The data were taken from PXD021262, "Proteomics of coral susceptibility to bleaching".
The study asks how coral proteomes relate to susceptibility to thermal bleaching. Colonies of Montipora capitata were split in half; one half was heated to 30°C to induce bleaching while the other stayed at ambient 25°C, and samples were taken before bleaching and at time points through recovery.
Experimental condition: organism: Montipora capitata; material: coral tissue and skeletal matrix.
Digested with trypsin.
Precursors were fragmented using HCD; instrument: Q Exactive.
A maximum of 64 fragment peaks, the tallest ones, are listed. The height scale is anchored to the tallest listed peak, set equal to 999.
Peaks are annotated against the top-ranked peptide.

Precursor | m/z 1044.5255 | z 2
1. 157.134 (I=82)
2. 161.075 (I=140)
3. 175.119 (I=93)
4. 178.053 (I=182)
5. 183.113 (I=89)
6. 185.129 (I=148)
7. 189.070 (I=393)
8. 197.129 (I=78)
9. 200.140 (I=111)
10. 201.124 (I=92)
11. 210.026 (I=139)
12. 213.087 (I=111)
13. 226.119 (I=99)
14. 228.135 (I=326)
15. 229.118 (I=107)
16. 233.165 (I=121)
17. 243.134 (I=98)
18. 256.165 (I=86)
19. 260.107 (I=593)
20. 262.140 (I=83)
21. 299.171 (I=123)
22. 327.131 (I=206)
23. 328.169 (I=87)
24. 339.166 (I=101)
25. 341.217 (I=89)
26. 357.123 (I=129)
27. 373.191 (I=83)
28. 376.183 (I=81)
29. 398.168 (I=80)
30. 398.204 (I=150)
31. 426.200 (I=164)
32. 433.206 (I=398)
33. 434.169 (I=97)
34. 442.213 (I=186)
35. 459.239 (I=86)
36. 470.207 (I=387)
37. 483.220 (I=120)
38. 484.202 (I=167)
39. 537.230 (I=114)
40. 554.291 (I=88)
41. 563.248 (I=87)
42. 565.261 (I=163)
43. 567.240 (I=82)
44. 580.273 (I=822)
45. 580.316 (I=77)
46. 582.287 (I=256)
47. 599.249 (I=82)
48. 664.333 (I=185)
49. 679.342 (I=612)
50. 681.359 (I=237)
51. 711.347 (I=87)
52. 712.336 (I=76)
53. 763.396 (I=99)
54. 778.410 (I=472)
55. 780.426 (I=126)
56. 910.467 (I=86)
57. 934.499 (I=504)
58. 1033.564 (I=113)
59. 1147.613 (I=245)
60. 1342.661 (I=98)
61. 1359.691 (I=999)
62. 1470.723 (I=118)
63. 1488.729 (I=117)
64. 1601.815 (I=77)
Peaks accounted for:
y2 262.14
y3 376.18
y4 433.21
y5 580.27
y6 679.34
y7 778.41
y9 934.50
y10 1033.56
y11 1147.61
y13 1359.69
y14 1488.73
y15 1601.82
b2 189.07
b3 260.11
b4 373.19
y5-NH3 563.25
y13-NH3 1342.66
y14-H2O 1470.72
b5-NH3 470.21
b7-H2O 711.35
b7-NH3 712.34
a2 161.08
int. AL-CO 157.13
int. AL 185.13
int. LN-CO 200.14
int. PD 213.09
int. LN 228.14
int. LE 243.13
int. VGV 256.17
int. ALN 299.17
int. PDN 327.13
int. LNL 341.22
int. PDNV 426.20
int. FGND 434.17
int. PDNVG 483.22
int. PDNVGV 582.29
Best match: GMALNLEPDNVGVVVFGNDK (firm, 99%)
Calculated monoisotopic mass: 2087.0357 Da; Precursor mass error: +0.3 ppm; Bond coverage: 15 of 19; Precursor neutral mass: 2087.036 Da; Order not shown by the fragments: G1-M2, P8-D9, G12-V13, D19-K20